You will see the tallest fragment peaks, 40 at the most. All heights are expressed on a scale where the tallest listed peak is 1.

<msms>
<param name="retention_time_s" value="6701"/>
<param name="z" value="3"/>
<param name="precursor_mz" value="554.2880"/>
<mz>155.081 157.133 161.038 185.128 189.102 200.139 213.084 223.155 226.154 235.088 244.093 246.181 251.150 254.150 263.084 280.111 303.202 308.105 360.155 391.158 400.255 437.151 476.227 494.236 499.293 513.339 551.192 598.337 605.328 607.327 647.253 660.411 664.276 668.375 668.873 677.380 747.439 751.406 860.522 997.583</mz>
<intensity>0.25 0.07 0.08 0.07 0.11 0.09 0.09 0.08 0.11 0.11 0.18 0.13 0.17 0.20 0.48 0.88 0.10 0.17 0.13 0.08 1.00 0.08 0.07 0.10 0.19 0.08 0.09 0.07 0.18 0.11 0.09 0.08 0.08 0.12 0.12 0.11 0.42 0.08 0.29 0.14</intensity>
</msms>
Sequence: C[+57.0215]FENIHLSFLPGVK - 99%
Modifications: carbamidomethylation on C1 | Chemical formula: C77H117N19O20S | Calculated mass: 1659.8443 Da | Share of listed intensity explained: 74% | Backbone bonds with an ion: 11 of 13 | Protein: Energy-dependent translational throttle protein EttA (ettA, Q5LW96) | Protein positions: 23-36 | Observed mass: 1659.842 Da | Residues the ladder does not order: C1-F2, V13-K14
Peak assignments: internal PG 155.081, internal IH-CO 223.155, internal EN 244.093, y_2 246.181, internal IH 251.150, internal PGV 254.150, a_2 280.111, y_3 303.202, b_2 308.105, internal FEN 391.158, y_4 400.255, b_3 437.151, internal ENIH 494.236, y_9(2+) 499.293, y_5 513.339, b_4 551.192, b_5-NH3 647.253, y_6 660.411, b_5 664.276, y_12-H2O(2+) 668.375, y_12-H2O(2+) M+1 668.873, y_12(2+) 677.380, y_7 747.439, y_8 860.522, y_9 997.583

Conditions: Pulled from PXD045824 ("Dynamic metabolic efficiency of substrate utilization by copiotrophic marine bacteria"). The study's record names Alteromonas macleodii and Ruegeria pomeroyi DSS-3. Recorded for this sample: strain: DSS-3; material: cells; medium: acetate. The sample was digested using trypsin. Spectra from Orbitrap Fusion.